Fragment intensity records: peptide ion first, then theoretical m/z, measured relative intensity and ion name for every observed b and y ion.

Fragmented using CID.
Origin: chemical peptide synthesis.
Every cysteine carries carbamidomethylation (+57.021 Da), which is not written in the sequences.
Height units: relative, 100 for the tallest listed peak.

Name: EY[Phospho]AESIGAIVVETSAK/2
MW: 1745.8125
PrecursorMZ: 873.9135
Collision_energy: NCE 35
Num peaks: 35
305.1819 2 y3
373.0795 10 b2
406.2296 3 y4
423.7502 2 y8²⁺
444.1166 8 b3
459.2687 5 y9²⁺
487.7795 8 y10²⁺
535.2722 20 y5
544.3215 6 y11²⁺
573.1592 11 b4
587.8375 5 y12²⁺
634.3406 30 y6
652.3588 14 y13²⁺
660.1913 8 b5
687.8774 7 y14²⁺
733.4091 47 y7
773.2753 25 b6
809.3922 23 y15²⁺
830.2968 26 b7
846.4931 56 y8
901.3339 11 b8
917.5302 14 y9
974.5517 100 y10
1014.4180 11 b9
1087.6357 20 y11
1113.4863 16 b10
1174.6677 27 y12
1212.5548 5 b11
1303.7103 8 y13
1341.5974 4 b12
1374.7474 13 y14
1442.6450 3 b13
1529.6771 2 b14
1600.7142 10 b15
1617.7771 1 y15

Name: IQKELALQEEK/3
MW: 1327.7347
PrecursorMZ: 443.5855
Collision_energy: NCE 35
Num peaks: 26
147.1128 2 y1
242.1499 15 b2
267.1319 4 y4²⁺
276.1554 18 y2
306.6894 6 b5²⁺
323.6740 22 y5²⁺
342.2080 19 b6²⁺
359.1925 6 y6²⁺
370.2449 2 b3
398.7500 16 b7²⁺
405.1980 11 y3
415.7346 1 y7²⁺
462.7793 5 b8²⁺
499.2875 4 b4
527.3006 21 b9²⁺
533.2566 45 y4
544.3033 100 y9²⁺
591.8219 4 b10²⁺
608.3326 58 y10²⁺
612.3715 9 b5
646.3406 40 y5
683.4086 24 b6
717.3777 12 y6
796.4927 4 b7
830.4618 1 y7
959.5044 3 y8

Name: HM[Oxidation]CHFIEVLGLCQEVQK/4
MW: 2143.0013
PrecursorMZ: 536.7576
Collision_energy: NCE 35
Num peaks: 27
275.1714 3 y2
316.1741 3 y5²⁺
357.4897 1 b8³⁺
365.1334 1 b5²⁺
374.2398 5 y3
396.1895 23 y6²⁺
414.1916 3 b10³⁺
421.6754 2 b6²⁺
452.7315 37 y7²⁺
481.2422 7 y8²⁺
486.1967 7 b7²⁺
503.2824 10 y4
505.2298 18 b12³⁺
547.9160 2 b13³⁺
582.1912 1 b4
590.9302 23 b14³⁺
592.2730 20 b9²⁺
620.7837 100 b10²⁺
623.9530 29 b15³⁺
631.3409 27 y5
666.6392 15 b16³⁺
677.3257 44 b11²⁺
757.3411 7 b12²⁺
791.3716 23 y6
821.3704 4 b13²⁺
885.8917 16 b14²⁺
961.4772 1 y8

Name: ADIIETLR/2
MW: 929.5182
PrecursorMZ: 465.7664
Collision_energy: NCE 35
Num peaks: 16
175.1190 6 y1
187.0713 21 b2
288.2030 8 y2
300.1554 41 b3
316.1923 1 y5²⁺
372.7343 51 y6²⁺
389.2507 22 y3
413.2395 38 b4
430.2478 3 y7²⁺
518.2933 100 y4
542.2820 12 b5
631.3774 89 y5
643.3297 5 b6
744.4614 26 y6
756.4138 4 b7
859.4883 1 y7

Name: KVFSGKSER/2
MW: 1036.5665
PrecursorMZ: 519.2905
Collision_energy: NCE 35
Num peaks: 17
175.1190 11 y1
228.1707 8 b2
288.6586 1 y5²⁺
304.1616 2 y2
332.1747 7 y6²⁺
375.2391 7 b3
391.1936 11 y3
405.7089 31 y7²⁺
432.2347 1 b8²⁺
455.2431 77 y8²⁺
462.2711 8 b4
576.3100 18 y5
647.3875 5 b6
663.3420 39 y6
810.4105 100 y7
863.4622 14 b8
909.4789 34 y8

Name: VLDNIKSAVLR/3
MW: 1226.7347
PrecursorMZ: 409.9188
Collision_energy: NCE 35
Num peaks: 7
213.1598 7 b2
387.2714 1 y3
450.7849 2 y8²⁺
508.2984 100 y9²⁺
545.3406 3 y5
555.3137 1 b5
564.8404 49 y10²⁺

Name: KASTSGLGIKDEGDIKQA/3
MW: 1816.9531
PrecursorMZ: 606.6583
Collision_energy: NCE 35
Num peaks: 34
200.1394 10 b2
218.1135 6 y2
346.2085 4 y3
388.2191 1 b4
459.2926 18 y4
472.2822 1 b10²⁺
475.2511 1 b5
502.2564 4 y9²⁺
529.7957 13 b11²⁺
532.2725 2 b6
558.7984 3 y10²⁺
574.3195 2 y5
587.3091 3 y11²⁺
594.3170 14 b12²⁺
631.3409 5 y6
645.3566 5 b7
672.3619 8 y13²⁺
680.3412 55 b14²⁺
702.3781 5 b8
715.8779 5 y14²⁺
736.8832 34 b15²⁺
760.3835 6 y7
766.4017 4 y15²⁺
800.9307 100 b16²⁺
809.9178 19 y16²⁺
815.4622 16 b9
845.4363 45 y17²⁺
864.9600 1 b17²⁺
875.4105 6 y8
943.5571 3 b10
1003.5055 2 y9
1058.5841 1 b11
1359.6750 1 b14
1472.7592 1 b15

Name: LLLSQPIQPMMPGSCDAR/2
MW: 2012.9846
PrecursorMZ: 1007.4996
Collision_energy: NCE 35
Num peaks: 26
340.2595 1 b3
427.2915 1 b4
521.2137 3 y4
555.3501 11 b5
652.4028 2 b6
665.2672 2 y6
730.3282 11 y13²⁺
762.3199 79 y7
765.4869 10 b7
794.3575 5 y14²⁺
837.8735 8 y15²⁺
893.5455 33 b8
894.4155 24 y16²⁺
950.9575 2 y17²⁺
990.5983 4 b9
1024.4009 2 y9
1121.6387 100 b10
1249.5122 17 y11
1252.6792 31 b11
1362.5963 2 y12
1459.6490 70 y13
1493.7855 2 b14
1587.7076 2 y14
1674.7396 2 y15
1768.8430 1 b16
1839.8801 1 b17

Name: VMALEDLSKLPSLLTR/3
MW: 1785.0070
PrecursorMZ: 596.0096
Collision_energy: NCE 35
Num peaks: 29
231.1162 7 b2
276.1666 2 y2
302.1533 3 b3
343.7134 30 y6²⁺
389.2507 5 y3
400.2554 2 y7²⁺
415.2374 1 b4
464.3029 2 y8²⁺
494.2626 30 b9²⁺
502.3347 4 y4
507.8189 2 y9²⁺
544.2800 4 b5
550.8046 29 b10²⁺
564.3610 2 y10²⁺
589.3668 8 y5
621.8745 5 y11²⁺
642.8470 2 b12²⁺
686.4196 81 y6
699.3891 2 b13²⁺
742.9377 13 y13²⁺
755.9311 4 b14²⁺
772.3909 4 b7
778.4564 100 y14²⁺
799.5036 3 y7
806.4550 2 b15²⁺
843.9766 9 y15²⁺
859.4230 3 b8
987.5179 23 b9
1100.6021 13 b10

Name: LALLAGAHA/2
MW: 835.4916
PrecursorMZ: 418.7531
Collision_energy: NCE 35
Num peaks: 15
185.1284 53 b2
227.1139 11 y2
298.1510 46 y3
326.6925 30 y7²⁺
355.1725 63 y4
362.2110 4 y8²⁺
374.2292 24 b8²⁺
411.2966 51 b4
426.2096 73 y5
482.3337 48 b5
539.3552 59 b6
610.3923 3 b7
652.3777 100 y7
723.4148 6 y8
747.4512 6 b8

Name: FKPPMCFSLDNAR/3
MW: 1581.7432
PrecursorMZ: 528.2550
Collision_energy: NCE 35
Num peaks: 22
276.1707 13 b2
294.6586 3 y5²⁺
301.1620 1 b5²⁺
338.1747 2 y6²⁺
360.1990 3 y3
381.1773 4 b6²⁺
411.7089 3 y7²⁺
454.7115 6 b7²⁺
475.2259 14 y4
491.7242 2 y8²⁺
498.2275 5 b8²⁺
554.7695 1 b9²⁺
588.3100 9 y5
601.3167 2 b5
605.7708 1 y10²⁺
612.2830 2 b10²⁺
654.2972 100 y11²⁺
675.3420 11 y6
718.3447 4 y12²⁺
761.3473 2 b6
822.4105 5 y7
908.4157 3 b7